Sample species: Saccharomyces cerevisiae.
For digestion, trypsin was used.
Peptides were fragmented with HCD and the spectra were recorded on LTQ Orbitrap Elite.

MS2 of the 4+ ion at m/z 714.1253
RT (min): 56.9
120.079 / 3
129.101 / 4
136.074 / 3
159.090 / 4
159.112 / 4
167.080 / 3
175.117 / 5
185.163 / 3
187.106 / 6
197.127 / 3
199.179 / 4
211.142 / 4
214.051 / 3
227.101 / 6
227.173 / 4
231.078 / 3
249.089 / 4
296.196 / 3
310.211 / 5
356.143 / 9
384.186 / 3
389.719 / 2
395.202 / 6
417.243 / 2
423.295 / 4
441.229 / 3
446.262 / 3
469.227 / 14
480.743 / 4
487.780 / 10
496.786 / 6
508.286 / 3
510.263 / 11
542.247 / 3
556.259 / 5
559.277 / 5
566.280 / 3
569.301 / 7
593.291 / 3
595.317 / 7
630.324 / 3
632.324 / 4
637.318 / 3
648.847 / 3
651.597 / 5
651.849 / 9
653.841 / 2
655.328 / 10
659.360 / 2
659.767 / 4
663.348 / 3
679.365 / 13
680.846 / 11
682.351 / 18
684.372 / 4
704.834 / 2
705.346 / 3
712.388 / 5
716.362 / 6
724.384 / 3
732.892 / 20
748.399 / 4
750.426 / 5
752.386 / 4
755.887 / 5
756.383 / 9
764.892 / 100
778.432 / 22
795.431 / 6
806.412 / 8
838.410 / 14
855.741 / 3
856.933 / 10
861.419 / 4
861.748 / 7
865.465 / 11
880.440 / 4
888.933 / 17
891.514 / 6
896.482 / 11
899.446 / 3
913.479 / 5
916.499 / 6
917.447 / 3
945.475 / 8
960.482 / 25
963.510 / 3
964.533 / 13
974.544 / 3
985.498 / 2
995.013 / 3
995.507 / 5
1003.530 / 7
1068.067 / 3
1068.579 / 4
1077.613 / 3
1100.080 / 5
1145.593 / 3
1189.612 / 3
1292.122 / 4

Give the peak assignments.
- 764.892: y14++
- 960.482: y8
- 732.892: y14-CH4SO++
- 888.933: y16++
- 469.227: int. PEEL
- 838.410: y15++
- 964.533: b9
- 679.365: int. PEELPL
- 896.482: y8-CH4SO
- 680.846: y12++
- 510.263: y14+++
- 865.465: b8
- 655.328: b6
- 856.933: y16-CH4SO++
- 756.383: y14-NH3++
- 356.143: int. PEE
- 945.475: y17++
- 806.412: y15-CH4SO++
- 569.301: int. PATNGK
- 716.362: y13++
- 227.101: int. PE
- 187.106: b2
- 755.887: y14-H2O++
- 1100.080: y20++
- 913.479: y17-CH4SO++
- 175.117: y1
- 995.507: y18++ isotope
- 559.277: y15+++
- 310.211: int. PLV
- 249.089: int. TM[Oxidation]
- 748.399: y6
- 199.179: int. IL-CO
- 752.386: b7
- 159.112: a2
- 480.743: y8++
- 423.295: int. LPLV
- 211.142: int. LP
- 227.173: int. IL
- 995.013: y18++
- 1077.613: b10
- 1145.593: y10
- 648.847: y12-CH4SO++
- 630.324: y11++
- 231.078: int. TM[Oxidation]-H2O
- 724.384: a7
- 637.318: b6-H2O
- 384.186: int. PATN
- 542.247: b5
- 566.280: int. PEELP
- 417.243: y3

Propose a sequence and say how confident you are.
VSPEELPLVITM[Oxidation]PATNGKPDM[Oxidation]AILER
P(correct): 0.99

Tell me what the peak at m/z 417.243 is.
The peak at m/z 417.243 belongs to y3, i.e. the last 3 residues (LER), charge 1+.

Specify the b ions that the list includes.
b2, b5, b6, b7, b8, b9 and b10.